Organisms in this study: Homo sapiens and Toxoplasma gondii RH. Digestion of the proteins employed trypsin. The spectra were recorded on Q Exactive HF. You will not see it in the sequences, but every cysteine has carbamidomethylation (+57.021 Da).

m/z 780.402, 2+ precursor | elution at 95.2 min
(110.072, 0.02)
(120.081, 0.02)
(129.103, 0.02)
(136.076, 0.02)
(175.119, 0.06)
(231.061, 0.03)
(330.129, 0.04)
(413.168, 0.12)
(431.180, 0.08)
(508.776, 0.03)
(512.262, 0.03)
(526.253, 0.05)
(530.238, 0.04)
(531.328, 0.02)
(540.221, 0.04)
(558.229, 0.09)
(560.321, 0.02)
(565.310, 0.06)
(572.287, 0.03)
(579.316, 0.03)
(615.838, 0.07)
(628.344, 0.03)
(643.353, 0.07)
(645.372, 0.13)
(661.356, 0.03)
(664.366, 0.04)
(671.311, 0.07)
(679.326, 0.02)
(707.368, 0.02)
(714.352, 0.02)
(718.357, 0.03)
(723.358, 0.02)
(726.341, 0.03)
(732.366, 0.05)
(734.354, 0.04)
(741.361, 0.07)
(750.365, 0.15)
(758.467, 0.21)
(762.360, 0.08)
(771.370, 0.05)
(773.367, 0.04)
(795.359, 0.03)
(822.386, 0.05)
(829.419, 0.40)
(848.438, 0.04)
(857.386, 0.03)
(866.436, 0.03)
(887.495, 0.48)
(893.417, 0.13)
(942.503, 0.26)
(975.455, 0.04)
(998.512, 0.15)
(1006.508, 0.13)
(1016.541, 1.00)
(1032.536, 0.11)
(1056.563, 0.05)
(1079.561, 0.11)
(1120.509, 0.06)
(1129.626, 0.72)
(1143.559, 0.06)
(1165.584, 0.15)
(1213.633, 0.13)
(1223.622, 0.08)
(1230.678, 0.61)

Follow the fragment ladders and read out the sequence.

Precursor m/z = 780.402, charge = 2+, neutral mass = 1558.789 Da.

y ladder from the C-terminus, baseline water + proton = 19.018:
y1 175.119: +156.101 = R
y? 531.328: +356.209 = an unread stretch
y? 645.372: +114.044 = N
y? 758.467: +113.095 = L/I
y? 887.495: +129.028 = E
y? 1016.541: +129.046 = E
y? 1129.626: +113.085 = L/I
y? 1230.678: +101.052 = T
Intact peptide (MH+) less the final y ion: 329.12 = an unread stretch

With a proton (1.007) as the starting point, the b ladder from the N-terminus reads:
b2 231.061: +230.054 = perhaps D + D
b3 330.129: +99.068 = V
b4 431.180: +101.051 = T

The steps fix [230.054 Da]VTLEELN[356.209 Da]R, where a mass stands for residues that they leave open. L stands for leucine or isoleucine, which have the same mass.

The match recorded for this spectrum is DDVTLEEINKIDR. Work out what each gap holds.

230.054 Da is DD, whose residues add up to 230.054.
356.209 Da is KID, whose residues add up to 356.206.
Total: 1558.784 Da calculated, 1558.789 Da from the precursor.

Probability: 99%
Matched peaks:
| m/z | ion |
|---|---|
| 175.119 | y1 |
| 231.061 | b2 |
| 330.129 | b3 |
| 413.168 | b4-18 |
| 431.180 | b4 |
| 508.776 | y8^2 |
| 526.253 | b5-18 |
| 531.328 | y4 |
| 565.310 | y9^2 |
| 615.838 | y10^2 |
| 628.344 | y5-17 |
| 645.372 | y5 |
| 758.467 | y6 |
| 887.495 | y7 |
| 1016.541 | y8 |
| 1129.626 | y9 |
| 1213.633 | y10-17 |
| 1230.678 | y10 |